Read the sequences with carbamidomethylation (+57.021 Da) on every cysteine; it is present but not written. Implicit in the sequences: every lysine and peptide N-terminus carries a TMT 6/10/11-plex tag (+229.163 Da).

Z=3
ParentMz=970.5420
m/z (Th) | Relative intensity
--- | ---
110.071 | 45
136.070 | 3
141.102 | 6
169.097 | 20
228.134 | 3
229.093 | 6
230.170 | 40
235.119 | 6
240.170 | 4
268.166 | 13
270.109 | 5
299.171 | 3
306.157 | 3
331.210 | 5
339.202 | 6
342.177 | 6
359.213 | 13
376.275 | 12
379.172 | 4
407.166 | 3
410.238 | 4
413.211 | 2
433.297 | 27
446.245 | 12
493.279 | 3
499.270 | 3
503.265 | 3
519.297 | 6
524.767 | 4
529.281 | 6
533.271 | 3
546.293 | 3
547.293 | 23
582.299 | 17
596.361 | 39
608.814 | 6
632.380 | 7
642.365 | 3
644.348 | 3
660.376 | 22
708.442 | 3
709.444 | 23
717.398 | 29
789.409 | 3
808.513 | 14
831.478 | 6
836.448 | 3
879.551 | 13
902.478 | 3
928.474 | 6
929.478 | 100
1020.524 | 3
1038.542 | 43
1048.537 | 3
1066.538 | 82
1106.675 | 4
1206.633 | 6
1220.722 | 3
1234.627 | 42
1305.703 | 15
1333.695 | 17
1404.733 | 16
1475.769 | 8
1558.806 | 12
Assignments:
y(1) 376.275
y(2) 433.297
y(3) 596.361
y(4) 709.444
y(5) 808.513
y(6) 879.551
y(8) 1106.675
y(9) 1220.722
b(1) 359.213
b(2) 446.245
b(3) 547.293
b(4) 660.376
b(5) 717.398
b(7) 929.478
b(8) 1066.538
b(9)++ 582.299
b(10) 1234.627
b(11) 1333.695
b(12) 1404.733
b(13) 1475.769
b(16)++ 902.478
b(3)-H2O 529.281
b(4)-H2O 642.365
b(8)-H2O++ 524.767
b(10)-H2O++ 608.814
b(14)-H2O 1558.806
b(15)-H2O++ 836.448
a(3) 519.297
a(4) 632.380
a(8) 1038.542
a(10) 1206.633
a(11) 1305.703
int(PA-CO) 141.102
int(PA) 169.097
int(LN) 228.134
int(NN) 229.093
int(HP) 235.119
int(LGP) 268.166
int(GPD) 270.109
int(NLA) 299.171
int(HPA) 306.157
int(PAVA) 339.202
int(LNN) 342.177
int(GPDH) 407.166
int(PAVAA) 410.238
immonium H 110.071
intact tag 230.170
Rank 1: ESTLGPDHPAVAATLNNLAVLYGK
ID confidence: 0.99
Formula: C125[13C]8H215N31[15N]2O39; Explained intensity: 93%; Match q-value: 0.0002; Order taken from the database: P6-D7, T14-L15, N17-L18

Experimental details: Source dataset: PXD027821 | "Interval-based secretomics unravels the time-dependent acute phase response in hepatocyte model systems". Sample species: Homo sapiens. The sample: material: secretome (cell culture supernatant). Digestion of the proteins employed trypsin. Note that the instrument was Q Exactive.